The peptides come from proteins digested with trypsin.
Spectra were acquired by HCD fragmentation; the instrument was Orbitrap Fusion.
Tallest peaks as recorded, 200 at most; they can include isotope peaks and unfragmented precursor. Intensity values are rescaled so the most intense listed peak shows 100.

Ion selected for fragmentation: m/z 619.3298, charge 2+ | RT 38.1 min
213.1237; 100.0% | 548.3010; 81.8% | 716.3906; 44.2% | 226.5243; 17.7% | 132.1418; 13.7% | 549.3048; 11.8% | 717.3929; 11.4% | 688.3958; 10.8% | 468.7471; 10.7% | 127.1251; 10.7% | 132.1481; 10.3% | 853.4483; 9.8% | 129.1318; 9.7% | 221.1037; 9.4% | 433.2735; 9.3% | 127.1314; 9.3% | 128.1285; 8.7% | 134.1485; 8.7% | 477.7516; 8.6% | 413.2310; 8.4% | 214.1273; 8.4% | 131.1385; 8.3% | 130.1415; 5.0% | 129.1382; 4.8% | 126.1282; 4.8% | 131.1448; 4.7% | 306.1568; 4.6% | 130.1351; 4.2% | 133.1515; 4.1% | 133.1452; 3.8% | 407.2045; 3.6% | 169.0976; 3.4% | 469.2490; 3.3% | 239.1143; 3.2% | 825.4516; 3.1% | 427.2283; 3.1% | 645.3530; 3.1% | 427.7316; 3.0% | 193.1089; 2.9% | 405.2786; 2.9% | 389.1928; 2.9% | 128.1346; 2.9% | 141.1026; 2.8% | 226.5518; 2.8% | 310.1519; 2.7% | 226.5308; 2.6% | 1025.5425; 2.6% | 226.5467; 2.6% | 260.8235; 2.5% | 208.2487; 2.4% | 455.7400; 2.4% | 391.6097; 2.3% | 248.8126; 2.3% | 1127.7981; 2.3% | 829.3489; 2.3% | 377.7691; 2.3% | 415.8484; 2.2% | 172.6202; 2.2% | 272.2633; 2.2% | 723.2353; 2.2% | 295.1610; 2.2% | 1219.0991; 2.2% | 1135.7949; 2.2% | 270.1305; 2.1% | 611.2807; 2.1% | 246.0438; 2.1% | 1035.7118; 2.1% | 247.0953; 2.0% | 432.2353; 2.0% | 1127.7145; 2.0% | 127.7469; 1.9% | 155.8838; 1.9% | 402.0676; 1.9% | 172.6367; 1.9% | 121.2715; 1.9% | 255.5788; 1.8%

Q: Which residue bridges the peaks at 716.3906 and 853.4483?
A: The gap amounts to 137.0577; the matching residue is histidine (H) at residue mass 137.0589.

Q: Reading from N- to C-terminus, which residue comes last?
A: Proline, P.

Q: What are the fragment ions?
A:
213.1237,y2
548.3010,b2
716.3906,b4
132.1418,reporter ion
549.3048,b2 M+1
717.3929,b4 M+1
688.3958,a4
468.7471,b6-H2O 2+
127.1251,reporter ion
132.1481,reporter ion
853.4483,b5
129.1318,reporter ion
221.1037,int HT-H2O
433.2735,b1
127.1314,reporter ion
128.1285,reporter ion
134.1485,reporter ion
477.7516,b6 2+
214.1273,y2 M+1
131.1385,reporter ion
130.1415,reporter ion
129.1382,reporter ion
126.1282,reporter ion
131.1448,reporter ion
306.1568,int PAH
130.1351,reporter ion
133.1515,reporter ion
133.1452,reporter ion
407.2045,int PAHT
169.0976,int PA
469.2490,b6-H2O 2+ M+1
239.1143,int HT
825.4516,a5
427.2283,b5 2+
645.3530,b3
427.7316,b5 2+ M+1
405.2786,a1
128.1346,reporter ion
141.1026,int PA-CO
310.1519,int AHT
1025.5425,b7

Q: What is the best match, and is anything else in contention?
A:
  (tmtpro)-QDPAHTAPP	0.98

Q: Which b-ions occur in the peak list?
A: b1, b2, b3, b4, b5, b6 and b7.

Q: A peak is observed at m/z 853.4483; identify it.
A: Peak at m/z 853.4483, assigned b5: the first 5 residues (QDPAH), charge 1+.

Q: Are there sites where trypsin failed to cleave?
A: The peptide contains none.

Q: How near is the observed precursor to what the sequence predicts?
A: Referenced to the computed m/z of 619.3284, the error is +2.2 ppm.